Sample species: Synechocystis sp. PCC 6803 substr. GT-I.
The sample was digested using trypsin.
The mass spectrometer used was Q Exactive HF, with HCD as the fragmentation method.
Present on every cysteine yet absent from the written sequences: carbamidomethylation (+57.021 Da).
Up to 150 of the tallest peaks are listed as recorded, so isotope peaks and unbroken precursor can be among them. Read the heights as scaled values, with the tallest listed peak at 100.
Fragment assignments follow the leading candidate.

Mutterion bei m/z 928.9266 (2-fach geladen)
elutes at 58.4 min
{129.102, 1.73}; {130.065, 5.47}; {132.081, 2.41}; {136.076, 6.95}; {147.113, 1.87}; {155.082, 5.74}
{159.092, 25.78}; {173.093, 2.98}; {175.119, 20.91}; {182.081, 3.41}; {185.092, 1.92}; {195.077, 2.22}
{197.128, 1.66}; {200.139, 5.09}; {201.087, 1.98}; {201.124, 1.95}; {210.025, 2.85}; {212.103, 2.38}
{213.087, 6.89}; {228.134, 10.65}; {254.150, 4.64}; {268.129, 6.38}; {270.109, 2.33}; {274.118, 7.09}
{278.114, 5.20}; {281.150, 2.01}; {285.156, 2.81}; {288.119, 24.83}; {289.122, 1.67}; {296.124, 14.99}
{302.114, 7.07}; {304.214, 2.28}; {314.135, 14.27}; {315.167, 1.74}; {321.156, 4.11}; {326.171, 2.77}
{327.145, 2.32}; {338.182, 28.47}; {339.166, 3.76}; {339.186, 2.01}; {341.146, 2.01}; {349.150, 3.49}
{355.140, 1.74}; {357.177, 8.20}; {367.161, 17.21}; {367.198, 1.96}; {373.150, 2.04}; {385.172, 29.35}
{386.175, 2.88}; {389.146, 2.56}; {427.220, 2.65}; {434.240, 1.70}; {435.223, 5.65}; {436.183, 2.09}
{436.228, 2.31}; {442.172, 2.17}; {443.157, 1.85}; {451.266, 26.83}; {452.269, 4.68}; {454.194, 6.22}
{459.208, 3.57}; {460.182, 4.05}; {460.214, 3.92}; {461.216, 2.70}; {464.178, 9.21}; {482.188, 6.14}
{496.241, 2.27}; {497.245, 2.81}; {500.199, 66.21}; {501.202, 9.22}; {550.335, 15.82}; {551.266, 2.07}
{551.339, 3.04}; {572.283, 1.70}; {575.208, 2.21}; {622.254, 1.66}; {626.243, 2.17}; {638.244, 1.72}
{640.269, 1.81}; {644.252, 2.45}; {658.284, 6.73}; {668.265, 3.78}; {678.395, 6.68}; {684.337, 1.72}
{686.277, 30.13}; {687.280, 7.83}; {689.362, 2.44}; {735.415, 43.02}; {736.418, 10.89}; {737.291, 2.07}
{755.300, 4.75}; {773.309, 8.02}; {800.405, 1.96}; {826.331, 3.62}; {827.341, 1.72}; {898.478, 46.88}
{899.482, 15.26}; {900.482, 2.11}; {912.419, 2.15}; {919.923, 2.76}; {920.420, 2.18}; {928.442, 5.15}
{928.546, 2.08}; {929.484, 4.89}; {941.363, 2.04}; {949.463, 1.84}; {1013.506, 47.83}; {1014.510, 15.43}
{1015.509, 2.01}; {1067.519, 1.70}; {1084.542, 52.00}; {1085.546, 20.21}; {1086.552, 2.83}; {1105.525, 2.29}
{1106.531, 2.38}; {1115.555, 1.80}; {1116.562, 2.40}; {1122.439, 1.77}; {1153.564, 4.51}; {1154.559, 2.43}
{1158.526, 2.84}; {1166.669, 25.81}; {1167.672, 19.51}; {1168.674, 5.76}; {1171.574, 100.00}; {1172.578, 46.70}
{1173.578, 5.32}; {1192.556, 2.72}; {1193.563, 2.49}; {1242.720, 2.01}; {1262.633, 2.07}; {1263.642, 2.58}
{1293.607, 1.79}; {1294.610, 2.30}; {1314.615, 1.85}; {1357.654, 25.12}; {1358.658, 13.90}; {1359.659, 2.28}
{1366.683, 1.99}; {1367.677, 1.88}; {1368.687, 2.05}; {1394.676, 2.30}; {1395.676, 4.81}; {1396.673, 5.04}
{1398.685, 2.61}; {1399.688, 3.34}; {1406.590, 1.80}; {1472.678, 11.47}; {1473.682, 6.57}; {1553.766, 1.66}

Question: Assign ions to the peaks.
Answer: 175.119 y1 +R; 338.182 y2 +Y; 451.266 y3 +L; 550.335 y4 +V; 678.395 y5 +Q; 735.415 y6 +G; 898.478 y7 +Y; 1013.506 y8 +D; 1084.542 y9 +A; 1171.574 y10 +S; 1357.654 y11 +W; 1472.678 y12 +D; 213.087 b2 +(-17.03)-QT; 314.135 b3 +T; 385.172 b4 +A; 500.199 b5 +D; 686.277 b6 +W; 773.309 b7 +S; 1122.439 b10 +ADY; 1406.590 b13 +GQV; 321.156 y2-NH3; 434.240 y3-NH3; 1067.519 y9-NH3; 1153.564 y10-H2O; 195.077 b2-H2O; 296.124 b3-H2O; 367.161 b4-H2O; 482.188 b5-H2O; 668.265 b6-H2O; 755.300 b7-H2O; 826.331 b8-H2O; 941.363 b9-H2O; 185.092 a2; 357.177 a4; 658.284 a6; 919.923 precursor-H2O^2; 155.082 internal TA-H2O; 173.093 internal TA; 200.139 internal QV-CO; 228.134 internal QV; 270.109 internal TAD-H2O; 274.118 internal WS; 285.156 internal GQV; 288.119 internal TAD; 302.114 internal DW; 349.150 internal YGQ; 373.150 internal ADW; 389.146 internal DWS; 460.182 internal ADWS; 464.178 internal DYGQ; 136.076 immonium Y; 159.092 immonium W; 289.122 internal TAD+i; 339.186 y2+i; 386.175 b4+i; 452.269 y3+i; 501.202 b5+i; 551.339 y4+i; 687.280 b6+i; 736.418 y6+i; 827.341 b8-H2O+i; 899.482 y7+i; 900.482 y7+2i; 920.420 precursor-H2O^2+i; 1014.510 y8+i; 1015.509 y8+2i; 1085.546 y9+i; 1086.552 y9+2i; 1154.559 y10-H2O+i; 1172.578 y10+i; 1173.578 y10+2i; 1358.658 y11+i; 1359.659 y11+2i; 1473.682 y12+i

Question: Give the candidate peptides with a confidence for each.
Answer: (-17.03)-QTTADWSADYGQVLYR (firm)

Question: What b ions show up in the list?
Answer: b2, b3, b4, b5, b6, b7, b10 and b13.

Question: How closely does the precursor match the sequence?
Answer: The theoretical m/z is 928.9261, which gives an error of +0.5 ppm.